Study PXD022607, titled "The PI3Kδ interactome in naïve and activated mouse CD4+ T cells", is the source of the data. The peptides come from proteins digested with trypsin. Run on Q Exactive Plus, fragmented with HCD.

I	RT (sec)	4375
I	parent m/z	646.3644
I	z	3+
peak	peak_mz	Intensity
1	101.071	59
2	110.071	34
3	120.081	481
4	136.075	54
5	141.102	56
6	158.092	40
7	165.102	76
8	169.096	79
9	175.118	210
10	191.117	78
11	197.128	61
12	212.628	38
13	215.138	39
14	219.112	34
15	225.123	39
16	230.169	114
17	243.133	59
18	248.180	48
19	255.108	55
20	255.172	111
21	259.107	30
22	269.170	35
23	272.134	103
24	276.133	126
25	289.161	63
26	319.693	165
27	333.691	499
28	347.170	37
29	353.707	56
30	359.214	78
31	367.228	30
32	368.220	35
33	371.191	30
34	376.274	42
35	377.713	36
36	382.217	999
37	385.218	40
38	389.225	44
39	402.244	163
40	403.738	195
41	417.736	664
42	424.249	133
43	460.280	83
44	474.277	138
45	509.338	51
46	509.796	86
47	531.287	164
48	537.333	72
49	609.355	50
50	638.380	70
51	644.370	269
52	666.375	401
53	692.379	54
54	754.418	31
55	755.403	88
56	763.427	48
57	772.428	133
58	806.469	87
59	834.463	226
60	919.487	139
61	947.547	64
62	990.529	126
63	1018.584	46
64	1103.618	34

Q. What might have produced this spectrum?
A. (tmt)-H(cam)LEPALAFQLELNR (confidence 90%)

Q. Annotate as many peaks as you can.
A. imm. Q = 101.071; imm. H = 110.071; imm. F = 120.081; int. PA-CO = 141.102; y1-NH3 = 158.092; int. PA = 169.096; y1 = 175.118; int. AF-CO = 191.117; b1++ = 212.628; int. LE-CO = 215.138; int. AF = 219.112; int. LE-H2O = 225.123; whole tag = 230.169; int. LE = 243.133; b2++ = 269.170; y2-NH3 = 272.134; int. FQ = 276.133; y2 = 289.161; b3++ = 333.691; int. AFQ = 347.170; int. QLE = 371.191; y6-H2O++ = 377.713; b4++ = 382.217; y3-NH3 = 385.218; y3 = 402.244; b5++ = 417.736; b1 = 424.249; b6++ = 474.277; a2 = 509.338; b7++ = 509.796; y4 = 531.287; b2 = 537.333; a3 = 638.380; y5 = 644.370; b3 = 666.375; y6-H2O = 754.418; y6-NH3 = 755.403; b4 = 763.427; y6 = 772.428; a5 = 806.469; b5 = 834.463; b6 = 947.547; y8 = 990.529; b7 = 1018.584; y9 = 1103.618